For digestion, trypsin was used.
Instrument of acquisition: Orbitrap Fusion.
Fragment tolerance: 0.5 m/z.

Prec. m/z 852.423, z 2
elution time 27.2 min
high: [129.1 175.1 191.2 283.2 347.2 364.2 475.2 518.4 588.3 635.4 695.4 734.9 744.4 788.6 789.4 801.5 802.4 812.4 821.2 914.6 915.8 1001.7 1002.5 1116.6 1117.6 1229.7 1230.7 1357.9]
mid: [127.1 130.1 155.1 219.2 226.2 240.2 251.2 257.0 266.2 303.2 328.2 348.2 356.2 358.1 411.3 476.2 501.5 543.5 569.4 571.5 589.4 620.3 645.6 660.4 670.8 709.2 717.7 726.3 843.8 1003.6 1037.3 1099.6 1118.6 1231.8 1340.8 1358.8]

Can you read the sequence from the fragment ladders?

For the precursor at m/z 852.423 in charge state 2+, the neutral mass is 1702.831 Da.

y ions, from the C-terminus, starting at water plus a proton (19.018):
y1 175.1: +156.1 = R
y2 303.2: +128.1 = K/Q
y4 518.4: +215.2 = tentatively K/Q + S, or N + T, order unknown
y6 744.4: +226.0 = tentatively E + P, or L/I + L/I, order unknown
y7 801.5: +57.1 = G
y8 914.6: +113.1 = L/I
y9 1001.7: +87.1 = S
y10 1116.6: +114.9 = D
y11 1229.7: +113.1 = L/I
y12 1357.9: +128.2 = K/Q
Interval from the last y ion to the full peptide (MH+): 345.9 = tentatively C(+57.02) + W, order unknown

b series, N-terminal end first, starting from the mass of a proton (1.007):
b2 219.2: +218.2 = tentatively A + F, or A + M(+15.99), or M + S, order unknown
b3 347.2: +128.0 = K/Q
b4 475.2: +128.0 = K/Q
b5 588.3: +113.1 = L/I

Sequence with mass gaps: [218.2 Da](K/Q)(K/Q)LDSLG[226.0 Da][215.2 Da](K/Q)R. L is written for L/I.

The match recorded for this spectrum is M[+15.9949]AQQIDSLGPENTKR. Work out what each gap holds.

The gap of 218.2 is M[+15.9949]A, calculated 218.073.
The gap of 226.0 is PE, calculated 226.095.
The gap of 215.2 is NT, calculated 215.091.
Whole peptide: calculated 1702.831 Da, measured 1702.831.

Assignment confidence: 0.99
Peak assignments: 175.1 is y1, 303.2 is y2, 518.4 is y4, 744.4 is y6, 801.5 is y7, 914.6 is y8, 1001.7 is y9, 501.5 is y9++, 1116.6 is y10, 1229.7 is y11, 1357.9 is y12, 219.2 is b2, 347.2 is b3, 475.2 is b4, 588.3 is b5, 191.2 is a2, 476.2 is b4 M+1, 802.4 is y7 M+1, 1117.6 is y10 M+1, 1230.7 is y11 M+1, 1358.8 is y12 M+1